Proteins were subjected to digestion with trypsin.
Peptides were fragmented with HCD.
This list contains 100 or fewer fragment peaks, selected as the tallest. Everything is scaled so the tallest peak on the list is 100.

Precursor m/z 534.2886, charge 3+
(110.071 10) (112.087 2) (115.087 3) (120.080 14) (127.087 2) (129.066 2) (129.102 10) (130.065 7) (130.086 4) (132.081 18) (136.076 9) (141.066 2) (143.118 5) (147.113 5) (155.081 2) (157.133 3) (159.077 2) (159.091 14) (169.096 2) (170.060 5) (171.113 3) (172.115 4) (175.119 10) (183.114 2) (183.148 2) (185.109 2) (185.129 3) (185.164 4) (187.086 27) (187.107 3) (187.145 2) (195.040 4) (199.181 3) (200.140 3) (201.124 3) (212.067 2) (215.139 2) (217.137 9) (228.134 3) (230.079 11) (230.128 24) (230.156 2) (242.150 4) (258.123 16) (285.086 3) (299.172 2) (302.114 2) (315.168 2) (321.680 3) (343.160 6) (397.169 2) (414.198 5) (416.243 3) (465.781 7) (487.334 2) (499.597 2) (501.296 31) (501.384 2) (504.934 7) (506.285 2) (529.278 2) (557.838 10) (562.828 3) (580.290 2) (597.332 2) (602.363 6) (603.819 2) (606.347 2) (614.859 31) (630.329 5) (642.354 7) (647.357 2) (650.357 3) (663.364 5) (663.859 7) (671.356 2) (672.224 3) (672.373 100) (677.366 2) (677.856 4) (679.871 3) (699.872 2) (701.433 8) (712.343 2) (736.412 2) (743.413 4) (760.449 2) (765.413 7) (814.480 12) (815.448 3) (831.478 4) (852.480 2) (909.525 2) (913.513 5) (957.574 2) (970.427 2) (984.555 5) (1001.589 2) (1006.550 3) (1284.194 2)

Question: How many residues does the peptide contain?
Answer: Number of residues: 14.

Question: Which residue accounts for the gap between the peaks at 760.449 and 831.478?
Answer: The match is alanine (A): gap 71.029, residue mass 71.037.

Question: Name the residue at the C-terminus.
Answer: Arginine, i.e. R.

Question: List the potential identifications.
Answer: AWDNIAVALTTNRR
Certainty: confident, 99%

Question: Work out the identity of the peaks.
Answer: 175.119: y1, 647.357: y5, 760.449: y6, 831.478: y7, 416.243: y7^2, 465.781: y8^2, 1001.589: y9, 501.296: y9^2, 557.838: y10^2, 614.859: y11^2, 672.373: y12^2, 765.413: y13^2, 258.123: b2, 529.278: y4-NH3, 630.329: y5-NH3, 743.413: y6-NH3, 913.513: y8-NH3, 984.555: y9-NH3, 606.347: y11-NH3^2, 663.364: y12-H2O^2, 663.859: y12-NH3^2, 230.128: a2, 143.118: int(AV-CO), 157.133: int(IA-CO), 171.113: int(AV), 185.129: int(IA), 187.145: int(LT-CO), 200.140: int(NI-CO), 215.139: int(LT), 228.134: int(NI), 230.079: int(DN), 242.150: int(AVA), 299.172: int(NIA), 302.114: int(WD), 343.160: int(DNI), 414.198: int(DNIA), 112.087: imm. R-NH3, 159.091: imm. W

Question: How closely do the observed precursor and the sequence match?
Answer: -2.6 ppm, based on a calculated m/z of 534.2900.

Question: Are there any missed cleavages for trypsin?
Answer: n = 1; after R13.

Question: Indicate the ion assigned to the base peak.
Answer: You are looking at y12^2 at m/z 672.373, which corresponds to the last 12 residues (DNIAVALTTNRR), charge 2+.